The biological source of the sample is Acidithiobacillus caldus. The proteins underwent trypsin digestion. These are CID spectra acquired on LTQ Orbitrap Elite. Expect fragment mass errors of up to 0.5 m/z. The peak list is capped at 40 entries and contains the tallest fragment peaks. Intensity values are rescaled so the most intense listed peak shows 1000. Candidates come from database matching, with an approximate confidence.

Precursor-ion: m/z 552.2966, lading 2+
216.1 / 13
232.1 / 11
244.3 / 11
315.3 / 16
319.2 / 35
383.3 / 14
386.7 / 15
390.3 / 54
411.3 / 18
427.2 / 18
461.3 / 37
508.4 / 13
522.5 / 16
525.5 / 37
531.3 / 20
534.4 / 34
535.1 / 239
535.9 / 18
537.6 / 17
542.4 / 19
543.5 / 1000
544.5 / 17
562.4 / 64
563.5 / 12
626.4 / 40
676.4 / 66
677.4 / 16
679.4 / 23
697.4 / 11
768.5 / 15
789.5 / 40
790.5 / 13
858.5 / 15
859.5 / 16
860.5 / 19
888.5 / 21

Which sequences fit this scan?
QSVLNTAASGR (near certain)

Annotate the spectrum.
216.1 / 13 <?>
232.1 / 11 <?>
244.3 / 11 <?>
315.3 / 16 <?>
319.2 / 35 <y3>
383.3 / 14 <?>
386.7 / 15 <?>
390.3 / 54 <y4>
411.3 / 18 <?>
427.2 / 18 <?>
461.3 / 37 <y5>
508.4 / 13 <?>
522.5 / 16 <?>
525.5 / 37 <?>
531.3 / 20 <?>
534.4 / 34 <?>
535.1 / 239 <?>
535.9 / 18 <?>
537.6 / 17 <?>
542.4 / 19 <?>
543.5 / 1000 <prec-H2O²⁺>
544.5 / 17 <?>
562.4 / 64 <y6>
563.5 / 12 <y6 M+1>
626.4 / 40 <b6-NH3>
676.4 / 66 <y7>
677.4 / 16 <y7 M+1>
679.4 / 23 <?>
697.4 / 11 <?>
768.5 / 15 <?>
789.5 / 40 <y8>
790.5 / 13 <y8 M+1>
858.5 / 15 <?>
859.5 / 16 <?>
860.5 / 19 <?>
888.5 / 21 <y9>

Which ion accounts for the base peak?
What appears at m/z 543.5 is prec-H2O²⁺, namely the whole peptide after loss of water.

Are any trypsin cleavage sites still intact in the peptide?
No missed cleavages.

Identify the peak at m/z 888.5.
Peak at m/z 888.5, assigned y9: the last 9 residues (VLNTAASGR), charge 1+.

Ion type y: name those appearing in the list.
y3, y4, y5, y6, y7, y8 and y9.